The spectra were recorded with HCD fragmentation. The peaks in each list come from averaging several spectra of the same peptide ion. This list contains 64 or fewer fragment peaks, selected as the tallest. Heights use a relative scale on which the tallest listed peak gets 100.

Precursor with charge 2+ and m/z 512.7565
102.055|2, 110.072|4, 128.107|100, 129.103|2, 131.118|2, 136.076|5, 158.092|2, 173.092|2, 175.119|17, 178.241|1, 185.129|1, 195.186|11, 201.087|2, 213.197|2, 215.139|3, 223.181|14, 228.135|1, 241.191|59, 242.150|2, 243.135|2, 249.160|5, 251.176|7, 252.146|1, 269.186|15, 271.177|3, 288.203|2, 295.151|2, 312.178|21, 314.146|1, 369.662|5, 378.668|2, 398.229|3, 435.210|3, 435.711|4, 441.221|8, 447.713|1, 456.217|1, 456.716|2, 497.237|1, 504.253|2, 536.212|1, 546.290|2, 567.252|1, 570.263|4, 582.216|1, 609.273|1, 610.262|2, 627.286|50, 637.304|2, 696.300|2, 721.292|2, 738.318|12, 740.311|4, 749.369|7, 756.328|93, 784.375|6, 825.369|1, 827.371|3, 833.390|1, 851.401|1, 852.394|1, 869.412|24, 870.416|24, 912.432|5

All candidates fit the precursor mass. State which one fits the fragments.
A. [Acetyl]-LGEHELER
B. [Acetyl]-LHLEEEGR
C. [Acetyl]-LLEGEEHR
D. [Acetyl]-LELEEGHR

[Acetyl]-LLEGEEHR (C). Matched b and y ions per candidate: 4 for A, 3 for B, 12 for C and 7 for D.

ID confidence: high, 99%
Explained peaks:
  175.119 y1
  312.178 y2
  441.221 y3
  570.263 y4
  627.286 y5
  314.146 y5++
  756.328 y6
  378.668 y6++
  869.412 y7
  435.210 y7++
  269.186 b2
  398.229 b3
  158.092 y1-NH3
  295.151 y2-NH3
  609.273 y5-H2O
  610.262 y5-NH3
  738.318 y6-H2O
  369.662 y6-H2O++
  851.401 y7-H2O
  852.394 y7-NH3
  251.176 b2-H2O
  128.107 a1
  241.191 a2
  215.139 internal LE-CO
  243.135 internal LE
  102.055 immonium E
  110.072 immonium H
  870.416 y7 M+1